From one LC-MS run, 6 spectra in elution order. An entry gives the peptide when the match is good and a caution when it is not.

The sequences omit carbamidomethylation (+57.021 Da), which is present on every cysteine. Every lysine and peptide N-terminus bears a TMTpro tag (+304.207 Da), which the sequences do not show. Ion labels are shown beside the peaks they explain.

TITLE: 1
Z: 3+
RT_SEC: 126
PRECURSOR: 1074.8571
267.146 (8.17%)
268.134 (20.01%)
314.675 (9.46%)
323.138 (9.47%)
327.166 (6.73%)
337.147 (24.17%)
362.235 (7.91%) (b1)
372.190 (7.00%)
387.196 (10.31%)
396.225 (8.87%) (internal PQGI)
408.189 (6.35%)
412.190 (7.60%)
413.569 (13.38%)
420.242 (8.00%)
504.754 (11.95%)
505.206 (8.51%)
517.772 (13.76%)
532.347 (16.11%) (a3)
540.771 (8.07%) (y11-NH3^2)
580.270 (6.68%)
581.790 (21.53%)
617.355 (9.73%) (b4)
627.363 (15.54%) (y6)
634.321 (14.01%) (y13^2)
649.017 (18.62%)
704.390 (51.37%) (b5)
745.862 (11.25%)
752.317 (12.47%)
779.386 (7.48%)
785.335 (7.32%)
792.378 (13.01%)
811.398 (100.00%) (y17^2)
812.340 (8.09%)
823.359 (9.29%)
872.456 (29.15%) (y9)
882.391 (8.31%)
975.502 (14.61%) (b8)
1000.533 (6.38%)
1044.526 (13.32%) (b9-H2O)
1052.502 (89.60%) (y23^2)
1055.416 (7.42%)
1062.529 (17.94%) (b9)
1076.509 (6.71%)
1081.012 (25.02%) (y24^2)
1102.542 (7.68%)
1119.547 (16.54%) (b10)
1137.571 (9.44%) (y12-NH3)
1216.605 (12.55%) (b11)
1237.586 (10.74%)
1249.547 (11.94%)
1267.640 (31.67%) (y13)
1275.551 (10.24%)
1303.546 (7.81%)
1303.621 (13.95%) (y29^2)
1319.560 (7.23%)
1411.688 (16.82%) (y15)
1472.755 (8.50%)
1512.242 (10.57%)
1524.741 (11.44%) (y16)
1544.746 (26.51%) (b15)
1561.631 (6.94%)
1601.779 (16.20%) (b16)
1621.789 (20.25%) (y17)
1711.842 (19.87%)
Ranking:
#1 GPTGSP(+15.99)GTSGPP(+15.99)GSAGPP(+15.99)GSP(+15.99)GPQGSTGPQGIR [0.35]
#2 another sequence or form [0.65]

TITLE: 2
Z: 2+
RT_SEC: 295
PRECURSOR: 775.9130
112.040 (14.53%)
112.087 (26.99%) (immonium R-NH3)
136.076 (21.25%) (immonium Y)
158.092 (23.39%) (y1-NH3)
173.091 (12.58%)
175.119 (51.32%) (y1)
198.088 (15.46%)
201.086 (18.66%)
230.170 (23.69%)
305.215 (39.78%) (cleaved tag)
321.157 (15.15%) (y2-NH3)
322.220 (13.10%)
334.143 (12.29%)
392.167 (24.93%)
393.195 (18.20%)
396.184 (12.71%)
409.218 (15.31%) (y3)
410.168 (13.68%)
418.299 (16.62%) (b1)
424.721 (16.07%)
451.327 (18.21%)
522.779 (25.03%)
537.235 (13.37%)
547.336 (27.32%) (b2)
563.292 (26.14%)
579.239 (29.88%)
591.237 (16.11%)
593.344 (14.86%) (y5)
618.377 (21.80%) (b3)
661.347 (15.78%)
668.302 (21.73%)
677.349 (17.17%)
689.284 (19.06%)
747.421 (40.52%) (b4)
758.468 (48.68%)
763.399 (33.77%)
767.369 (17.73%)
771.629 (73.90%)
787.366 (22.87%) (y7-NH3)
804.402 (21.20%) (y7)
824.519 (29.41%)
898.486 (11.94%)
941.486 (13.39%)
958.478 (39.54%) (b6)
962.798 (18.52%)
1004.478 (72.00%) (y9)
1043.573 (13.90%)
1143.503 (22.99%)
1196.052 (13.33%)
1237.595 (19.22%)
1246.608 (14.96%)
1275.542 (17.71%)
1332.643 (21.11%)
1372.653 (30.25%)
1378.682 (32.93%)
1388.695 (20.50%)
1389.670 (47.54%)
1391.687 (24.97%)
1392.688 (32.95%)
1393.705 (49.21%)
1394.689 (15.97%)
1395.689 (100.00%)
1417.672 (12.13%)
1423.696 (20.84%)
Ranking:
#1 LEAEN(-17.03)NLAAYR [0.30]
#2 LEAENN(-17.03)LAAYR [0.30]
#3 another sequence or form [0.40]

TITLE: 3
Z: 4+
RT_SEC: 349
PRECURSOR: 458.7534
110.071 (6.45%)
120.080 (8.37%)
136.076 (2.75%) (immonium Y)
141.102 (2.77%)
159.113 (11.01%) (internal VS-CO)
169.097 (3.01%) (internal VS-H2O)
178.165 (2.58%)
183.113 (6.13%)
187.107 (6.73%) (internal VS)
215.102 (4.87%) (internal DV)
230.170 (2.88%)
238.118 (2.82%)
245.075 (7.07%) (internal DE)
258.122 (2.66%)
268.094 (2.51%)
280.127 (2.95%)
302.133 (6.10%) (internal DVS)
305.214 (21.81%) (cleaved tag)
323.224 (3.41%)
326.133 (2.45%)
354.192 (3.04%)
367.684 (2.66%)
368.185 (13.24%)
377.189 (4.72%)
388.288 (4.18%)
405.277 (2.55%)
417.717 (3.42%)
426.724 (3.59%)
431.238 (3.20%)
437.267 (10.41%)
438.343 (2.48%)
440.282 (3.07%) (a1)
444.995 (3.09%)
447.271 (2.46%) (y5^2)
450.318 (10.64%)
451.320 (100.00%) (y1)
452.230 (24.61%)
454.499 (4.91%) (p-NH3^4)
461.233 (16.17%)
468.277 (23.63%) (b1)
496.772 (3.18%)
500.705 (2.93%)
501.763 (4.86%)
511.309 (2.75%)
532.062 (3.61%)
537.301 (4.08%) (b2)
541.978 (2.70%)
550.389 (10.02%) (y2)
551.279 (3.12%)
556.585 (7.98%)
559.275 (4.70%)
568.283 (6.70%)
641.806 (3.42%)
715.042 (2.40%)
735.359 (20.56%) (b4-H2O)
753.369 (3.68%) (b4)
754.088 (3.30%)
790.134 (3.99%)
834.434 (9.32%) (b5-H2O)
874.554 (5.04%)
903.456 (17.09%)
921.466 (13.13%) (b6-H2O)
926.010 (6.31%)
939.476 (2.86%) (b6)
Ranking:
#1 YS(-18.01)TDVSVDEVK [0.50]
#2 YST(-18.01)DVSVDEVK [0.25]
#3 YSTD(-18.01)VSVDEVK [0.10]

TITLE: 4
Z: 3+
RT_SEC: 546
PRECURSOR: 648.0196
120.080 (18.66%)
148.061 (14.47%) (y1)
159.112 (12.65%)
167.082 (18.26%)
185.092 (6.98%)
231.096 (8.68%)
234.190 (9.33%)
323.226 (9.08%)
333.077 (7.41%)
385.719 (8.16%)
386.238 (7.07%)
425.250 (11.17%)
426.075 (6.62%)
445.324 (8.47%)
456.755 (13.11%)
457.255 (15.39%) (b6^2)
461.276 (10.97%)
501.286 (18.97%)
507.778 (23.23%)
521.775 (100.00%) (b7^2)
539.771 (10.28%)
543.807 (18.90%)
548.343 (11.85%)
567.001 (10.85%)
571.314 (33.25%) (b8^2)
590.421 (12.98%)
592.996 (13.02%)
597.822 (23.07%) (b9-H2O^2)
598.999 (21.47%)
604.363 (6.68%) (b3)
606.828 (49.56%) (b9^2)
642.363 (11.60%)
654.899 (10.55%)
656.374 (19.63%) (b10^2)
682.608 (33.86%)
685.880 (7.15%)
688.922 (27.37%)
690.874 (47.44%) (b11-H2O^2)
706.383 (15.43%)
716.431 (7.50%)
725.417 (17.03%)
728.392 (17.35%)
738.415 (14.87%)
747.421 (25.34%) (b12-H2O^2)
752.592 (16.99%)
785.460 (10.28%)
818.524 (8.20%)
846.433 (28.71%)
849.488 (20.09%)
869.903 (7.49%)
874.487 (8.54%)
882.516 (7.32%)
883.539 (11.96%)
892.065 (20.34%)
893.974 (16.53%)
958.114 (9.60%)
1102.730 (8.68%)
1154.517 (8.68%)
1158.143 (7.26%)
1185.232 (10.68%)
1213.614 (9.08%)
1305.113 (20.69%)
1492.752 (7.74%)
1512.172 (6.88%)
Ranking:
#1 AEVTAHEVAVSLPSVE [0.55]
#2 another sequence or form [0.45]

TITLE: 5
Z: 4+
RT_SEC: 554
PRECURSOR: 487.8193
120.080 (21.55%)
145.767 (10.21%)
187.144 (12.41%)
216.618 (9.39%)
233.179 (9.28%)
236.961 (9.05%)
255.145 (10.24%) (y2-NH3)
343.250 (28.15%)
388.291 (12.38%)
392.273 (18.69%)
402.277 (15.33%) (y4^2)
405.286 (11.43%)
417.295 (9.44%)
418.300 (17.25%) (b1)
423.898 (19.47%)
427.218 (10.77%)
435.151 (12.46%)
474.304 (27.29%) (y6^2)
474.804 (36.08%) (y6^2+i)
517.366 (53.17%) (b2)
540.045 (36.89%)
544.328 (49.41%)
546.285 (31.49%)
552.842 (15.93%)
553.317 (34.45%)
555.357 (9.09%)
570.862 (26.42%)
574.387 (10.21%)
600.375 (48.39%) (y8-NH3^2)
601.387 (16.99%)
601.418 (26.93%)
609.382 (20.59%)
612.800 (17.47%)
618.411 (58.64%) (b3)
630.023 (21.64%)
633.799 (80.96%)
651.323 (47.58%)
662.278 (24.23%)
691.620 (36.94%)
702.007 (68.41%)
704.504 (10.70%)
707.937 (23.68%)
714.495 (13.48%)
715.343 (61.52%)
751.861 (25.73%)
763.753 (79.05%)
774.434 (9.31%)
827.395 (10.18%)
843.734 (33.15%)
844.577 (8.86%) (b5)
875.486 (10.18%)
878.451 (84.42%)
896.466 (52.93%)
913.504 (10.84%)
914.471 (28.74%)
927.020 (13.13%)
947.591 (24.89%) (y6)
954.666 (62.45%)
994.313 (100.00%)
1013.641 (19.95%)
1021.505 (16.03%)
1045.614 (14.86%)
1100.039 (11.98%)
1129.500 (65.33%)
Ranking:
#1 LVTIIRSGVKPR isolated at M+1 [0.45]
#2 another sequence or form [0.55]

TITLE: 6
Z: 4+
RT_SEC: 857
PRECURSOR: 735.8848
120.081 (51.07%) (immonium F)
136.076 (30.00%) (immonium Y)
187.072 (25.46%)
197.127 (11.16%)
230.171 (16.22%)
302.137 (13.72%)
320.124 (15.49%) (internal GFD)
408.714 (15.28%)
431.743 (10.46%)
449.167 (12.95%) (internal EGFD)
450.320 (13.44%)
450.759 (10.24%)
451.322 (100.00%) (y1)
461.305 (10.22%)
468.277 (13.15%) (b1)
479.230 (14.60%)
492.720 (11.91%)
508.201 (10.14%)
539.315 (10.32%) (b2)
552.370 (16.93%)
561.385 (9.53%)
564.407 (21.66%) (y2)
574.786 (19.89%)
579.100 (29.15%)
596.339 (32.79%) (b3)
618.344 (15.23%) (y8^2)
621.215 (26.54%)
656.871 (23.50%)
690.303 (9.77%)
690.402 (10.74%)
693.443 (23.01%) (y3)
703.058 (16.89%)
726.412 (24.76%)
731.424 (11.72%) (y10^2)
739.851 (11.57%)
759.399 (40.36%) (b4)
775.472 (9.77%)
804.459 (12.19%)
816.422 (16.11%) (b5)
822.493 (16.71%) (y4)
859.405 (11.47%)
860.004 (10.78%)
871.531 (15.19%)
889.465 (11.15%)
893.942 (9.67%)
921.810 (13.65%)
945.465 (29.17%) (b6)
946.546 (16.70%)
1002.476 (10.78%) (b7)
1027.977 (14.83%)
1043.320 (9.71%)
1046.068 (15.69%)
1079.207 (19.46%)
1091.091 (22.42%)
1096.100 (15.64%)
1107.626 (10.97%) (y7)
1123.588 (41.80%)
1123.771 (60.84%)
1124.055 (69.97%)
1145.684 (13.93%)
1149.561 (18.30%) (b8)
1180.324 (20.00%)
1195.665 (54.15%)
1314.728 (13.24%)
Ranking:
#1 YAGYGEGFDDVIIQGDLEELK isolated at M+1 [0.99]
Chemical formula: C121[13C]14H205N25[15N]4O43

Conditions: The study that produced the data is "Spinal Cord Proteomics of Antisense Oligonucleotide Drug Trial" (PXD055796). The sample is from Homo sapiens. Sample details: run type: fraction series; material: spinal cord tissue; extract: high-pH reversed-phase peptide fraction; fraction: 58. Digested with trypsin. Tandem mass spectra were obtained on Orbitrap Astral by means of HCD fragmentation.